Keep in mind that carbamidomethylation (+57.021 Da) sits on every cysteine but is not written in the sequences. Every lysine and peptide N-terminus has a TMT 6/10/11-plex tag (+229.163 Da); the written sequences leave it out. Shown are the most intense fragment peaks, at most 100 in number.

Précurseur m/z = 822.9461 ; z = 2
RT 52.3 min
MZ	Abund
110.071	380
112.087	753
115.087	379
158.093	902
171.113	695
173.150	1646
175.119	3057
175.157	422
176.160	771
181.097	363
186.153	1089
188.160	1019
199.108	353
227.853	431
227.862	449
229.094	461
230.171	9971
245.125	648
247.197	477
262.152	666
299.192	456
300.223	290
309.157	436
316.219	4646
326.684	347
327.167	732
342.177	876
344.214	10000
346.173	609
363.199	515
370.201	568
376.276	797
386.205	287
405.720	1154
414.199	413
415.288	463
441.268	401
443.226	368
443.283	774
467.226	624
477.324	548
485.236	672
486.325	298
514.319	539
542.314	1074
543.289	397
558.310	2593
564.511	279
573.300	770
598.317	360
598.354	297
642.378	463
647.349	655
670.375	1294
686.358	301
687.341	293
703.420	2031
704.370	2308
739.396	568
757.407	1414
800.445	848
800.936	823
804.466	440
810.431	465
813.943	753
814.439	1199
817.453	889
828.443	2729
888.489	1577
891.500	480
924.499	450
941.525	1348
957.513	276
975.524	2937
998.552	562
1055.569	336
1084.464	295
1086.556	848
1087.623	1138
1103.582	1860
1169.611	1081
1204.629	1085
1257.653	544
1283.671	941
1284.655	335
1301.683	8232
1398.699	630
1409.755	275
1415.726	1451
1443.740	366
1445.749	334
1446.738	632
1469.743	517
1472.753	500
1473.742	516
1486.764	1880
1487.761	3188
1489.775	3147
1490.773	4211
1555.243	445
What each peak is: 175.119 [y1+] | 262.152 [y2+] | 363.199 [y3+] | 647.349 [y6+] | 704.370 [y7+] | 817.453 [y8+] | 888.489 [y9+] | 975.524 [y10+] | 1103.582 [y11+] | 1204.629 [y12+] | 1301.683 [y13+] | 344.214 [b1+] | 441.268 [b2+] | 542.314 [b3+] | 670.375 [b4+] | 757.407 [b5+] | 828.443 [b6+] | 941.525 [b7+] | 998.552 [b8+] | 1055.569 [b9+] | 1169.611 [b10+] | 158.093 [y1-NH3+] | 245.125 [y2-NH3+] | 346.173 [y3-NH3+] | 573.300 [y5-NH3+] | 686.358 [y7-H2O+] | 687.341 [y7-NH3+] | 957.513 [y10-H2O+] | 1086.556 [y11-NH3+] | 543.289 [y11-H2O++] | 1283.671 [y13-H2O+] | 1284.655 [y13-NH3+] | 739.396 [b5-H2O+] | 810.431 [b6-H2O+] | 924.499 [b7-NH3+] | 316.219 [a1+] | 514.319 [a3+] | 642.378 [a4+] | 800.445 [a6+] | 813.943 [precursor-H2O++] | 814.439 [precursor-NH3++] | 171.113 [IG internal] | 181.097 [PT-H2O internal] | 199.108 [PT internal] | 229.094 [GGN internal] | 309.157 [PTQ-H2O internal] | 327.167 [PTQ internal] | 342.177 [IGGN internal] | 386.205 [GNLT internal] | 414.199 [PTQS internal] | 485.236 [PTQSA internal] | 598.317 [PTQSAI internal] | 112.087 [immonium R-NH3] | 230.171 [intact tag]
Ranked matches:
1. NPTQSAIGGNLTSR (prob. 0.99)
Modifications: only the fixed ones
Calculated monoisotopic mass: 1643.8794 Da
Mass error: -1.1 ppm
Share of listed intensity explained: 65%

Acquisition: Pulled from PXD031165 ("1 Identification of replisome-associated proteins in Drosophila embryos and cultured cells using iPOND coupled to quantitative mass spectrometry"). Species: Drosophila melanogaster. Conditions of this sample: extract: iPOND streptavidin pull-down of EdU-labelled nascent chromatin; multiplexed conditions: EdU pulse and thymidine chase replicates. The proteins underwent trypsin digestion. Ions fragmented via HCD.